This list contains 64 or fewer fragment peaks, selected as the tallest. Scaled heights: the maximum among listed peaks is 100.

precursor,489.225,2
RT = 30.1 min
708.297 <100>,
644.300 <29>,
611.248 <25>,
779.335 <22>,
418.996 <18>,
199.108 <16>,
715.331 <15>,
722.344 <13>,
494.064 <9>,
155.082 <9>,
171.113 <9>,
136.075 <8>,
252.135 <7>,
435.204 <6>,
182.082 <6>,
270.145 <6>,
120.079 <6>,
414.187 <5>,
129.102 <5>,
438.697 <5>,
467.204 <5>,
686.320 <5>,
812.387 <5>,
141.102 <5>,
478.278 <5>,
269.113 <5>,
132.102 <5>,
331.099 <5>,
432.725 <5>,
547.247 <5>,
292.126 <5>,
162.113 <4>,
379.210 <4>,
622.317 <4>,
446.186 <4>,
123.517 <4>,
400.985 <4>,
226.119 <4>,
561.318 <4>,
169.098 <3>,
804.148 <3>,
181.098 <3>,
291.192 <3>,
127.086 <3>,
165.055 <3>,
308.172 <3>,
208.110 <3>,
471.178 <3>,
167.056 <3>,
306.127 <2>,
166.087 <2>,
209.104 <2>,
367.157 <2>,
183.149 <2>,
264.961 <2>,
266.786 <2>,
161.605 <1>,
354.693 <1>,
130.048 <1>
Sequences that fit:
  TPAQM[+15.9949]YPGP 85%
Modifications: oxidation on M5; Theoretical neutral mass: 976.4324 Da; Bond coverage: 3 of 8; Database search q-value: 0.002; Protein's organism: Homo sapiens; Neutral mass: 976.435 Da; Order not shown by the fragments: T1-P2, Q4-Y6, P7-P9
Marked peaks:
- b6, 708.30
- y6-CH4SO, 644.30
- y7, 779.34
- b2, 199.11
- y2-H2O, 155.08
- a2, 171.11
- Y immonium, 136.08
- b3-H2O, 252.14
- b3, 270.15
- b2-H2O, 181.10

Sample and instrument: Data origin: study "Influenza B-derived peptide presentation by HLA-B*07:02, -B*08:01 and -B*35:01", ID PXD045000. Sample origin: Homo sapiens. Sample conditions: strain: C1R.B*35:01; material: B-lymphoblastoid cells; genotype: transfected with HLA-B*35:01; treatment: uninfected; extract: HLA class I peptides immunopurified with W6/32 antibody; fraction: pool 9. No protease was added before measurement. Acquired on Q Exactive.